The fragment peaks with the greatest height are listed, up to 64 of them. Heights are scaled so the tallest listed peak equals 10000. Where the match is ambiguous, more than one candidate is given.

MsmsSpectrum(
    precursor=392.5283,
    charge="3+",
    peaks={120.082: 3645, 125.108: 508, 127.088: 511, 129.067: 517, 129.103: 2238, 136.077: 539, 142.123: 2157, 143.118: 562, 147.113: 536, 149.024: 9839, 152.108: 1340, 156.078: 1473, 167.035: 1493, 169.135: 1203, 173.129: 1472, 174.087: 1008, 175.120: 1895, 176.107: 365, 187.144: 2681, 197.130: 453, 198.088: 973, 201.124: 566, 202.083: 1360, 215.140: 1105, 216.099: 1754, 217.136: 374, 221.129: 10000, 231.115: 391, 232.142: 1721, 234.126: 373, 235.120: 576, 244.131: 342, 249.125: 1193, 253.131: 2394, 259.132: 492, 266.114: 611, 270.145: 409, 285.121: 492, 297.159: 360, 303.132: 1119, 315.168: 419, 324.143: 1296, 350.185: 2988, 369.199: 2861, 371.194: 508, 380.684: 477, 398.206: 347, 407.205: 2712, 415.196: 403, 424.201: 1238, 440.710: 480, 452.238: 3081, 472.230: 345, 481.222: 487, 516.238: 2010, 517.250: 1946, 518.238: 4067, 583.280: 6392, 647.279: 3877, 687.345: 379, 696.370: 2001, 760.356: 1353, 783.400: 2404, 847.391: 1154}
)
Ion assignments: [(175.120, "y1"), (232.142, "y2"), (369.199, "y3"), (516.238, "y4"), (647.279, "y5"), (324.143, "y5++"), (760.356, "y6"), (380.684, "y6++"), (847.391, "y7"), (424.201, "y7++"), (481.222, "y8++"), (215.140, "b2"), (452.238, "y4-CH4SO"), (583.280, "y5-CH4SO"), (783.400, "y7-CH4SO"), (415.196, "y7-H2O++"), (197.130, "b2-H2O"), (398.206, "b4-H2O"), (187.144, "a2"), (371.194, "p-CH4SO+++"), (285.121, "TNS-H2O internal"), (297.159, "NSL-H2O internal"), (303.132, "TNS internal"), (315.168, "NSL internal")]
Proposed peptides: {"LTNSLMM[Oxidation]HGR": "very high, 98%"}
PTMs: oxidation on M7
Chemical formula: C47H82N16O15S2
Precursor mass error: +3.7 ppm
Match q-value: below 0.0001
Observed mass: 1174.563 Da
Residues the ladder does not order: L1-T2

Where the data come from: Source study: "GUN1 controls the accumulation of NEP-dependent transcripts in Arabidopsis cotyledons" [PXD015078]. The sample analysed here came from Arabidopsis thaliana. Sample details: strain: Col-0; genotype: wild type; material: seedlings (cotyledons); treatment: none (no lincomycin); time: 6 days after sowing; extract: soluble protein fraction. The digestion used trypsin. MS/MS acquired on Q Exactive.